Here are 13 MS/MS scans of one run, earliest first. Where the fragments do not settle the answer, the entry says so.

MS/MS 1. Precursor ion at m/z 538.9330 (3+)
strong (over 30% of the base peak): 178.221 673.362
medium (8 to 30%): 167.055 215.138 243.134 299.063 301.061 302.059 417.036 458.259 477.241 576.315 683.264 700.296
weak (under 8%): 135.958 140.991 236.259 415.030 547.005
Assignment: LENNDNK(gg)PVTNSR (90%)
Modifications: a diglycine remnant of ubiquitin on K7 | Mass error: +0.9 ppm | Share of listed intensity explained: 55%
Peak assignments: 673.362 is y6; 477.241 is y4; 215.138 is a2; 243.134 is b2; 576.315 is y5; 458.259 is y7^2; 700.296 is b6; 683.264 is b6-NH3

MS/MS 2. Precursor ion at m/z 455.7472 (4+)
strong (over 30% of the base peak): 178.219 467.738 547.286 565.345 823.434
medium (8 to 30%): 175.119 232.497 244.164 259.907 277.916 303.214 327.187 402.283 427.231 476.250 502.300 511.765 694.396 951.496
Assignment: KENLK(gg)AAQEEYVKR (65%); else K(gg)ENLKAAQEEYVKR (35%)
Protein match: Fructose-bisphosphate aldolase A (ALDOA, P04075)
Peak assignments under the best match: 547.286 is y9^2; 467.738 is y7-NH3^2; 823.434 is y6; 565.345 is y4; 694.396 is y5; 511.765 is y8^2; 402.283 is y3; 175.119 is y1; 476.250 is y7^2; 303.214 is y2; 951.496 is y7

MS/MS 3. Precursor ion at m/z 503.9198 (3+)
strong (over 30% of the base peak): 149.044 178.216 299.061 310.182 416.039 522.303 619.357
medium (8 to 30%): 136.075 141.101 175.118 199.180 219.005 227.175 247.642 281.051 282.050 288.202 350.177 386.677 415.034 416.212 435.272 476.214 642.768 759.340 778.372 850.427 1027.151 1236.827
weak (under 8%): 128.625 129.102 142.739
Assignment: QAK(gg)GYDNPSFLR (90%)
Modifications: a diglycine remnant of ubiquitin on K3 | Mass error: +0.3 ppm | Share of listed intensity explained: 37% | Protein match: Palmitoyltransferase ZDHHC17 (ZDHHC17, Q8IUH5)
Peak assignments: 619.357 is y5; 522.303 is y4; 310.182 is y5^2; 435.272 is y3; 759.340 is b6-H2O; 288.202 is y2; 136.075 is Y immonium; 175.118 is y1

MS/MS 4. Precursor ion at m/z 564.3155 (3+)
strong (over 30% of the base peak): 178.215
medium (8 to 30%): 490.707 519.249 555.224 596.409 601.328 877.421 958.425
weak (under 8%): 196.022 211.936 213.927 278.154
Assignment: KAAVLIFANK(gg)QDMK (60%)
Peak assignments: 596.409 is b6; 877.421 is y6; 278.154 is y2

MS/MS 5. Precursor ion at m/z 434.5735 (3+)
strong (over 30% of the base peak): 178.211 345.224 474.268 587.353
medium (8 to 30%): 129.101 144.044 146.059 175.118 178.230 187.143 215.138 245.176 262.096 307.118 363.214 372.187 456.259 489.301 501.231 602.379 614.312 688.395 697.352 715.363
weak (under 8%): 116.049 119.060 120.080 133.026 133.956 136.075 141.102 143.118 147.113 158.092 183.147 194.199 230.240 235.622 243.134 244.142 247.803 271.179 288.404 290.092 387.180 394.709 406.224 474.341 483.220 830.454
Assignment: K(gg)EELTLEGIR (99%)
Modifications: a diglycine remnant of ubiquitin on K1 | Mass error: -0.0 ppm | Share of listed intensity explained: 59% | Protein match: Eukaryotic initiation factor 4A-I (EIF4A1, P60842)
Peak assignments: 474.268 is y4; 345.224 is y3; 587.353 is y5; 175.118 is y1; 501.231 is b3; 715.363 is b5; 456.259 is y4-H2O; 688.395 is y6; 697.352 is b5-H2O; 614.312 is b4; 187.143 is int LT-CO; 372.187 is b2; 215.138 is int LT; 243.134 is int EL; 271.179 is y2-NH3; 158.092 is y1-NH3; 483.220 is b3-H2O

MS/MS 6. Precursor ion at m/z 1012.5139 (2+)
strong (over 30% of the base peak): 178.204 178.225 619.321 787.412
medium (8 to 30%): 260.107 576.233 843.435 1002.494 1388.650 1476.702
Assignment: (pyro)-QNLPLSSGK(gg)SQPAPAEFR (60%)
Peak assignments: 787.412 is y7; 619.321 is y5; 843.435 is y15^2; 1002.494 is y9

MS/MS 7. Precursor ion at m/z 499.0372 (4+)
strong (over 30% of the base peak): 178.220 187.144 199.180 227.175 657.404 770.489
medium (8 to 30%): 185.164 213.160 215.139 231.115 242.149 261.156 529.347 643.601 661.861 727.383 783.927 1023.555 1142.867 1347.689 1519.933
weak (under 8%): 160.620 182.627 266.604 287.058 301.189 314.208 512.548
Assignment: TLVLLMGK(gg)EGVHGGLINK (90%)
Modifications: a diglycine remnant of ubiquitin on K8 | Mass error: +0.3 ppm | Share of listed intensity explained: 30% | Protein match: Profilin-1 (PFN1, P07737)
Peak assignments: 187.144 is a2; 661.861 is y12^2; 783.927 is y14^2; 727.383 is y13^2; 215.139 is b2; 1023.555 is y10; 261.156 is y2; 314.208 is b3; 301.189 is y6^2

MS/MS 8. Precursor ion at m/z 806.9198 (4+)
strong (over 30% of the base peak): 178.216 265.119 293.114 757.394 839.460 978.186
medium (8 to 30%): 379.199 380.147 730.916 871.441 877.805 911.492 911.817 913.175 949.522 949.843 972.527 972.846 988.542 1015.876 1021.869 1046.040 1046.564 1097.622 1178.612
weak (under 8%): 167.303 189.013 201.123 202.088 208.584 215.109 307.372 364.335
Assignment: YESLTDPSKLDSGK(gg)ELHINLIPNKQDR (90%)
Modifications: a diglycine remnant of ubiquitin on K14 | Mass error: +0.9 ppm | Share of listed intensity explained: 52% | Protein match: Heat shock protein HSP 90-alpha (HSP90AA1, P07900)
Peak assignments: 978.186 is y25^3; 265.119 is a2; 757.394 is y6; 839.460 is y21^3; 293.114 is b2; 380.147 is b3; 730.916 is y12^2; 988.542 is y16^2; 877.805 is y22^3; 1097.622 is y9; 911.492 is y23^3; 379.199 is y6^2; 1046.040 is y17^2; 201.123 is int SL

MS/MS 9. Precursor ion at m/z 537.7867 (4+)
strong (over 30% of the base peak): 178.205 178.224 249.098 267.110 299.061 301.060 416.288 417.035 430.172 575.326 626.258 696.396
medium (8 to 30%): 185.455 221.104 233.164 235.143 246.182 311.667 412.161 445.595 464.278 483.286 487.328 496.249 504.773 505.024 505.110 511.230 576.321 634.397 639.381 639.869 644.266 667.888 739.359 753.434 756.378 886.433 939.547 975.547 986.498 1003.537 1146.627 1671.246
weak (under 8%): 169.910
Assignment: EHYVDLK(gg)DRPFFAGLVK (99%)
Modifications: a diglycine remnant of ubiquitin on K7 | Mass error: +0.6 ppm | Share of listed intensity explained: 43%
Peak assignments: 575.326 is y10^2; 249.098 is b2-H2O; 696.396 is y11^2; 267.110 is b2; 626.258 is b5-H2O; 430.172 is b3; 416.288 is y4; 487.328 is y5; 644.266 is b5; 246.182 is y2; 412.161 is b3-H2O; 511.230 is b4-H2O; 634.397 is y6; 886.433 is b14-H2O^2

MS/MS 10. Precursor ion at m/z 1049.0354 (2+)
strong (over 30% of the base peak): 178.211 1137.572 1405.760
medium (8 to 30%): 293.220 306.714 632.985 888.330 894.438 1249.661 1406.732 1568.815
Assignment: TIAQDYGVLK(gg)ADEGISFR (60%)
Peak assignments: 1405.760 is y12; 1249.661 is y10; 894.438 is y8; 1568.815 is y13

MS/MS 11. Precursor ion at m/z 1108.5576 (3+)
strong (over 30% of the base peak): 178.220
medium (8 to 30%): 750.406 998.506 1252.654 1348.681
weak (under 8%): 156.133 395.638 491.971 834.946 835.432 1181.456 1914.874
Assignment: (ac)-SK(gg)QQPTQFINPETPGYVGFANLPNQVHR (60%)
Peak assignments: 1252.654 is y11; 750.406 is y6; 1348.681 is y24^2; 998.506 is y18^2; 834.946 is y15^2

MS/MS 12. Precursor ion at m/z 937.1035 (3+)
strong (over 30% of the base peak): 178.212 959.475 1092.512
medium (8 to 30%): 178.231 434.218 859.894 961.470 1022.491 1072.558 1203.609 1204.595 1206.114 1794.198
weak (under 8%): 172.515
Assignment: K(gg)C(cam)GETAFIAPQC(cam)EMIPIEWVC(cam)R (60%)
Peak assignments: 959.475 is y7; 1092.512 is b9; 1072.558 is y8; 434.218 is y3; 1203.609 is y9

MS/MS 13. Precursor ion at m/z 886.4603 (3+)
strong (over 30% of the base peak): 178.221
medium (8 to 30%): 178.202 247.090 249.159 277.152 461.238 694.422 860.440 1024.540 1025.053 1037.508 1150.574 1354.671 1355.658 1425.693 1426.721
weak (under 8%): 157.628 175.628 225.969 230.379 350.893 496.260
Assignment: LYTTMPVAK(gg)LAGFLDLTEQEFR (90%)
Modifications: a diglycine remnant of ubiquitin on K9 | Mass error: +0.8 ppm | Share of listed intensity explained: 38% | Protein match: Eukaryotic translation initiation factor 3 subunit L (EIF3L, Q9Y262)
Peak assignments: 1425.693 is y12; 1037.508 is y8; 1354.671 is y11; 249.159 is a2; 1024.540 is y17^2; 1150.574 is y9; 461.238 is b4-H2O; 694.422 is int PVAK(gg)LA; 277.152 is b2

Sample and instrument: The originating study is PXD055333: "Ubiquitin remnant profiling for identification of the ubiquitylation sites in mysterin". Material from Homo sapiens was analysed. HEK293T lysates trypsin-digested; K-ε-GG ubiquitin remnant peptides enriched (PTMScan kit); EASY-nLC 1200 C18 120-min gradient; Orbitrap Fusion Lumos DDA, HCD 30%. Conditions of this sample: strain: HEK293T; material: cells; genotype: mysterin RING finger and RZ finger mutant (H4014N/H4509A) overexpression; extract: K-ε-GG ubiquitin remnant peptide enrichment. The digestion used trypsin. Which instrument and fragmentation? Orbitrap Fusion Lumos and HCD.